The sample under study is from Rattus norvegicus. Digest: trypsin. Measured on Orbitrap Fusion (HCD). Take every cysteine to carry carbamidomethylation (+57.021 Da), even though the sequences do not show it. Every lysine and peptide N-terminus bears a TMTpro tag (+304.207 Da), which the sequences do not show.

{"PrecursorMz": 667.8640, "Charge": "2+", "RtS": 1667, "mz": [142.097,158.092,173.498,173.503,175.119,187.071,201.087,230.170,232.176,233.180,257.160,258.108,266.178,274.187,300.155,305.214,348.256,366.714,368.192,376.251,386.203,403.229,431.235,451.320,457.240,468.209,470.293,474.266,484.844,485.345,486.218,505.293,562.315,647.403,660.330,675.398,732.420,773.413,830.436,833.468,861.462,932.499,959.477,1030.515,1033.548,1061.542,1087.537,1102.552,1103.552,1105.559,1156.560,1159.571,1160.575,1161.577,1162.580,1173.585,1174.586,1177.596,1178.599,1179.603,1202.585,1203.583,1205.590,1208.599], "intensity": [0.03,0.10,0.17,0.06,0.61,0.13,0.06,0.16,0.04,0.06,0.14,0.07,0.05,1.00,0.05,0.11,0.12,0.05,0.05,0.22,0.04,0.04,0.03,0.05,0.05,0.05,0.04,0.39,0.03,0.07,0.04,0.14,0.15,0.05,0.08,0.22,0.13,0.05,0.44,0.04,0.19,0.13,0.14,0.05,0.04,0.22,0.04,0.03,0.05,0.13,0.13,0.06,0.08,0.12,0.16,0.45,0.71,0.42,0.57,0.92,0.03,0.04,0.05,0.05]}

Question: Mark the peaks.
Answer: 175.12 y1, 274.19 y2, 403.23 y3, 474.27 y4, 660.33 y6, 773.41 y7, 830.44 y8, 959.48 y9, 376.25 b1, 505.29 b2, 562.32 b3, 675.40 b4, 732.42 b5, 861.46 b6, 932.50 b7, 1061.54 b8, 158.09 y1-NH3, 257.16 y2-NH3, 386.20 y3-NH3, 457.24 y4-NH3, 348.26 a1, 647.40 a4, 833.47 a6, 1033.55 a8, 187.07 int. EG, 201.09 int. EA, 258.11 int. GEA, 300.16 int. EGL, 305.21 intact tag

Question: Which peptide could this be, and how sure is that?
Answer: AEGLGEAEVR
Estimated confidence: 99%

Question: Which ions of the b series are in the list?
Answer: b1, b2, b3, b4, b5, b6, b7 and b8.

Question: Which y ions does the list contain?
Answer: y1, y2, y3, y4, y6, y7, y8 and y9.